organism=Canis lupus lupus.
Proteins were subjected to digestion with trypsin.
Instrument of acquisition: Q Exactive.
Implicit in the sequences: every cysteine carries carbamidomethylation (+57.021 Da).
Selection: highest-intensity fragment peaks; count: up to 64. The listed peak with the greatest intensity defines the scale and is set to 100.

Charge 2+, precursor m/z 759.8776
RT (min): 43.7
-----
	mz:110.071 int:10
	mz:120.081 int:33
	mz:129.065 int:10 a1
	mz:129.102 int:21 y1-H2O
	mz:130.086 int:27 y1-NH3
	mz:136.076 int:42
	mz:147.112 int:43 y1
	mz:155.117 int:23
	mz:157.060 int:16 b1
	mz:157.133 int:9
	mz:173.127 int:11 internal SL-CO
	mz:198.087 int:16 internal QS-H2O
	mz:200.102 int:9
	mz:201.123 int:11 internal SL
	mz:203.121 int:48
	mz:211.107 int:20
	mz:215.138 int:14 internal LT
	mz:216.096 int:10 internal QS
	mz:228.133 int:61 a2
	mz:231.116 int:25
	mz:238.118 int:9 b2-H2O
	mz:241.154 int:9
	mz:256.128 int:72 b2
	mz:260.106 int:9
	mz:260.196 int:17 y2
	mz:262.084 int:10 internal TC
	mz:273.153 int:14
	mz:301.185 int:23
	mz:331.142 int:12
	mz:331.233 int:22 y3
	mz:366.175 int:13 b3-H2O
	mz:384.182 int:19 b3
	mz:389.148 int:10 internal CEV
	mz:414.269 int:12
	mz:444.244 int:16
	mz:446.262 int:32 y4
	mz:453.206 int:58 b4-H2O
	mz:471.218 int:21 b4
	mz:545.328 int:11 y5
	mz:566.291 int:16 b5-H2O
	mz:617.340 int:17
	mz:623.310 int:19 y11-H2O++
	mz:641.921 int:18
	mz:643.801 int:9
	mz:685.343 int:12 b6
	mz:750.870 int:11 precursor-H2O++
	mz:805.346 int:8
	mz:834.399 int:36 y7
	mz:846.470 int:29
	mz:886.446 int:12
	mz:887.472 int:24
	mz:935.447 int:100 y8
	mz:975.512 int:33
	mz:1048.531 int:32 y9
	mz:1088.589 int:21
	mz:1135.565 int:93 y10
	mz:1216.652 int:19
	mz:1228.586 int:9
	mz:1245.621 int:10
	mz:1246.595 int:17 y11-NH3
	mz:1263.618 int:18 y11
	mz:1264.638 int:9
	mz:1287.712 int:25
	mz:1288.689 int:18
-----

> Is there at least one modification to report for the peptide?
Yes. On the peptide: formylation on the N-terminus.

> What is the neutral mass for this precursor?
First m/z − 1.00728, then × 2: 1517.741 Da.

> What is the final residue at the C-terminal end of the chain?
K (lysine).

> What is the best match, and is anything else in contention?
(fo)-QVQSLTCEVDALK, 90%

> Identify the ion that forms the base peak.
The identity of the m/z 935.447 peak is y8: the last 8 residues (TCEVDALK), charge 1+.

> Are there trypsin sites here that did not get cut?
No.

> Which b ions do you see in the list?
b1, b2, b3, b4 and b6.

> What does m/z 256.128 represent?
Identity of m/z 256.128: b2 - the first 2 residues (QV), charge 1+.